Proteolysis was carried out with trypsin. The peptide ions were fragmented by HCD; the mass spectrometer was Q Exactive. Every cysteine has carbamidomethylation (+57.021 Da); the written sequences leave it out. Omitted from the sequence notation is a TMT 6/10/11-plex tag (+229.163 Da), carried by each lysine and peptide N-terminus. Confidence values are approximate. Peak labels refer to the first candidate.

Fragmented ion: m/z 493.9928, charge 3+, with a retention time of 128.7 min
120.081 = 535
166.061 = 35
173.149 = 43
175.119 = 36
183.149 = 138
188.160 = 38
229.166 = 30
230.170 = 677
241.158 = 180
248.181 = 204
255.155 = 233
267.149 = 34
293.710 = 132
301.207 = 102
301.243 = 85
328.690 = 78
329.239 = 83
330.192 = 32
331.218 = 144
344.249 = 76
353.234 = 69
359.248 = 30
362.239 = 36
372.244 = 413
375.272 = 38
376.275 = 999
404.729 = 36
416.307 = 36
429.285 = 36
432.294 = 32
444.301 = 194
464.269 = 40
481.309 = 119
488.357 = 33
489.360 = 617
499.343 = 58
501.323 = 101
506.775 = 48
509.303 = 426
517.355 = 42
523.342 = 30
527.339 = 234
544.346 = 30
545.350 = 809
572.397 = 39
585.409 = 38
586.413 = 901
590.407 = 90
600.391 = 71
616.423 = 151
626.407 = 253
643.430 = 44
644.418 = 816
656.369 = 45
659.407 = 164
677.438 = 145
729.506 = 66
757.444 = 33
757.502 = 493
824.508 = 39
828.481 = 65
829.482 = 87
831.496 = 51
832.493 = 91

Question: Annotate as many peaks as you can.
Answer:
  376.275 y1
  586.413 y3
  644.418 b4
  545.350 b3
  230.170 tag ion
  489.360 y2
  757.502 b5
  626.407 b4-H2O
  527.339 b3-H2O
  444.301 b2
  616.423 a4
  331.218 b1
  293.710 y3++
  729.506 a5
  517.355 a3
  362.239 y4++
  416.307 a2
  359.248 y1-NH3

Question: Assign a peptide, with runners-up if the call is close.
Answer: TLTVLHPLK, near certain
Further peaks fit a co-eluting peptide: AAHFFSTLK, charge 3, m/z 493.96; its peaks: b2 372.244, b3 509.303, y3 590.407, b4 656.369, y4 677.438, y5 824.508